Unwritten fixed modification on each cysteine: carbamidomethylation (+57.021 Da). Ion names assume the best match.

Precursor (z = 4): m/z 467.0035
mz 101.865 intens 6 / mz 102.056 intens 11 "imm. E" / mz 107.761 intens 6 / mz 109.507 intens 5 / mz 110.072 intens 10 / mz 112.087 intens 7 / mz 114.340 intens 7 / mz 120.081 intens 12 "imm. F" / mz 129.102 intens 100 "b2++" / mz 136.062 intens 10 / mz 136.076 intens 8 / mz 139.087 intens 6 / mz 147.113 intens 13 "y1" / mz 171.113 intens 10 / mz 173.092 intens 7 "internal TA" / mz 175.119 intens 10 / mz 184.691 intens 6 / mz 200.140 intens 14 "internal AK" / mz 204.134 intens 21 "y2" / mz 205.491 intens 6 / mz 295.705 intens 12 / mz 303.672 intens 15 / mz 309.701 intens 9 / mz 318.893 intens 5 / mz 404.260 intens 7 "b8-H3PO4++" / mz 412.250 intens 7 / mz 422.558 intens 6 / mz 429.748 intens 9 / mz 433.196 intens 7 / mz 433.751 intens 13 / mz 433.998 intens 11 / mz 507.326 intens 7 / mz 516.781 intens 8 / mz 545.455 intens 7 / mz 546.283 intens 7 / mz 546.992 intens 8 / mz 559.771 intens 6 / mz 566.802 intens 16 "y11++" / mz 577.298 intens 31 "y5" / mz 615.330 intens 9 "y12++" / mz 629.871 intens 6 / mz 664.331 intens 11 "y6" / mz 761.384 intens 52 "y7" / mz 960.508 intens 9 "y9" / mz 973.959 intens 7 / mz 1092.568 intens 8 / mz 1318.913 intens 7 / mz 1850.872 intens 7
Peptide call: KKVLS(ph)PTAAKPSPFEGK
P(correct): 99%
Explained intensity: 54% | Cleavages seen: 9 of 16 | Protein: Serine/threonine-protein phosphatase 1 regulatory subunit 10 (PPP1R10, Q96QC0) | Protein's organism: Homo sapiens | Order not shown by the fragments: V3-S5, T7-A8, A9-K10, P13-E15

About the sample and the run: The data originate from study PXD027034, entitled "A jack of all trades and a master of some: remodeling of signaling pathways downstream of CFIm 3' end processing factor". This sample is of Homo sapiens origin. Recorded for this sample: material: cultured cells (cell line). Source instrument: Q Exactive HF.